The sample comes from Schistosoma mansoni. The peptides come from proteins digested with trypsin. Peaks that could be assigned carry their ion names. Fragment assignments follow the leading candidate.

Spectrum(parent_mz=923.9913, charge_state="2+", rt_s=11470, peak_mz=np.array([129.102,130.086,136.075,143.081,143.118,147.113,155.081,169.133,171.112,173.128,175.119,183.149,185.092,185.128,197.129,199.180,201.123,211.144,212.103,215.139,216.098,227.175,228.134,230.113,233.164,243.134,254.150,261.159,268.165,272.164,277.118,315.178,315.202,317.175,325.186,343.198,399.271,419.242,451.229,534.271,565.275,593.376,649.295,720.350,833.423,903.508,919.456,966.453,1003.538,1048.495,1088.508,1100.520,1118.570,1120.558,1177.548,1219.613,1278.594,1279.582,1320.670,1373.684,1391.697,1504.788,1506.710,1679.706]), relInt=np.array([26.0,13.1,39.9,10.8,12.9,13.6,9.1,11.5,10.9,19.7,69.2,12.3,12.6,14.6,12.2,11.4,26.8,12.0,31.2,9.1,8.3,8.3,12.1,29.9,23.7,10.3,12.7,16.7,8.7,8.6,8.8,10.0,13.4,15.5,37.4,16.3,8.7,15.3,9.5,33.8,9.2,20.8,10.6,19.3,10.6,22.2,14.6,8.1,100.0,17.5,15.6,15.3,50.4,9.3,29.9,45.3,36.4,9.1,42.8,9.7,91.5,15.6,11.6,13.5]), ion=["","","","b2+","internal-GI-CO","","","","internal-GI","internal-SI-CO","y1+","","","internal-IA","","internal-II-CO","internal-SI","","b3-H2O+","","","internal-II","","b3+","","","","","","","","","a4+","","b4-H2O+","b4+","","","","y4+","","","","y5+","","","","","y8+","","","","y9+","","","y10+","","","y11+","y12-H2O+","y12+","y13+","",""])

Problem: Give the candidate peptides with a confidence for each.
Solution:
1) AASIIATTN[+0.9840]GILWLMDR	99%

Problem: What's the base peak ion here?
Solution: m/z 1003.538 represents y8+, namely the last 8 residues (GILWLMDR), charge 1+.

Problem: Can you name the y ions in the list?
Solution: y1, y4, y5, y8, y9, y10, y11, y12 and y13.